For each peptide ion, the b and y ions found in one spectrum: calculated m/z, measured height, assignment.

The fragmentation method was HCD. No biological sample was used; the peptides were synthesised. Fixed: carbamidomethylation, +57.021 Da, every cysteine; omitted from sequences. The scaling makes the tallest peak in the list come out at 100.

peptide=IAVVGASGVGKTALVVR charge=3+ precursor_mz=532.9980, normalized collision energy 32
175.119	8	y1
185.128	52	b2
274.187	2	y2
284.197	20	b3
373.256	3	y3
383.265	1	b4
422.274	3	y8(2+)
471.808	2	y9(2+)
486.340	4	y4
500.319	6	y10(2+)
543.835	16	y11(2+)
557.377	5	y5
579.354	14	y12(2+)
607.864	100	y13(2+)
657.399	87	y14(2+)
658.425	18	y6
706.933	54	y15(2+)
742.451	32	y16(2+)
786.520	5	y7
843.541	28	y8
942.609	3	y9
999.631	8	y10
1086.663	7	y11
1157.700	1	y12
1214.722	6	y13

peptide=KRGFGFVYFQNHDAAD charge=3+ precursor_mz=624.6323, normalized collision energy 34
134.045	90	y1
205.082	40	y2
273.661	4	b5(2+)
285.203	10	b2
342.225	2	b3
347.195	60	b6(2+)
396.729	65	b7(2+)
459.191	4	y8(2+)
478.261	20	b8(2+)
489.293	10	b4
528.205	33	y5
540.723	2	y9(2+)
546.315	24	b5
551.795	3	b9(2+)
615.825	4	b10(2+)
642.248	52	y6
672.846	4	b11(2+)
693.383	100	b6
741.375	7	b12(2+)
770.306	17	y7
792.452	72	b7
798.889	31	b13(2+)
834.408	23	b14(2+)
869.926	6	b15(2+)
917.375	33	y8
955.515	23	b8
1080.438	21	y9
1102.583	5	b9

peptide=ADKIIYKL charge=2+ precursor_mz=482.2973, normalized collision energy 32
132.102	84	y1
187.071	18	b2
260.197	77	y2
315.166	55	b3
389.265	35	y6(2+)
416.750	5	b7(2+)
423.260	56	y3
428.250	100	b4
446.779	19	y7(2+)
536.344	52	y4
541.334	46	b5
649.428	42	y5
704.398	32	b6
777.523	16	y6
892.550	7	y7

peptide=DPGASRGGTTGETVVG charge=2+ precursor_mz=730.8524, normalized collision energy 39
175.108	50	y2
213.087	65	b2
270.108	100	b3
341.146	35	b4
400.188	6	b9(2+)
428.178	3	b5
450.712	9	b10(2+)
479.223	24	b11(2+)
543.744	26	b12(2+)
584.279	13	b6
594.268	12	b13(2+)
698.322	9	b8
799.369	23	b9
900.417	38	b10
957.438	83	b11
1086.481	64	b12
1120.559	5	y12
1187.529	38	b13
1286.597	7	b14